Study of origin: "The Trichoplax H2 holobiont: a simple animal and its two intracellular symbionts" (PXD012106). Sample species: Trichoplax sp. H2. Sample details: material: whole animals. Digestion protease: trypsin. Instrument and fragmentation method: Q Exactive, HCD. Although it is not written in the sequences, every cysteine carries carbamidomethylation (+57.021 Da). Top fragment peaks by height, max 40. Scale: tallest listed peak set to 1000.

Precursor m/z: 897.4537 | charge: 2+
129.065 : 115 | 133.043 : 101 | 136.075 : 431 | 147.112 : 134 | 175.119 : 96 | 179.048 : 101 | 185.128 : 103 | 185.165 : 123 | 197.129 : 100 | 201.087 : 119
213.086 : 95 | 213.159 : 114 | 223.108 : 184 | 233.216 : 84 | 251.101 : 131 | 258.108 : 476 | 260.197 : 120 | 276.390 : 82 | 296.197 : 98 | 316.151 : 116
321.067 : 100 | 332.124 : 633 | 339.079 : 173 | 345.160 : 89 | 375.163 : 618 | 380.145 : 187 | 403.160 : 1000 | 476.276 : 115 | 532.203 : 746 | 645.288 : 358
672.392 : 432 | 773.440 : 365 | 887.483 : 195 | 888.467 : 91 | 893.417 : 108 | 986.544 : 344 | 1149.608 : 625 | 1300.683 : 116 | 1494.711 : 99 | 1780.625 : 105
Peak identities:
int GA 129.07
imm Y 136.08
y1 147.11
int PV 197.13
int AE 201.09
int GAE 258.11
y2 260.20
int VTD 316.15
b3 332.12
a4 375.16
b4 403.16
y4 476.28
b5 532.20
b6 645.29
y6 672.39
y7 773.44
y8 887.48
y9 986.54
y10 1149.61
Best hit: (pyro)-QYGAEIYVNTPVTDLK (0.99)
Modifications: cyclisation to pyroglutamate on the N-terminus | Chemical formula: C82H124N18O27 | Precursor mass error: +2.5 ppm | Share of listed intensity explained: 75% | Order not shown by the fragments: Q1-G3, P11-V12, T13-D14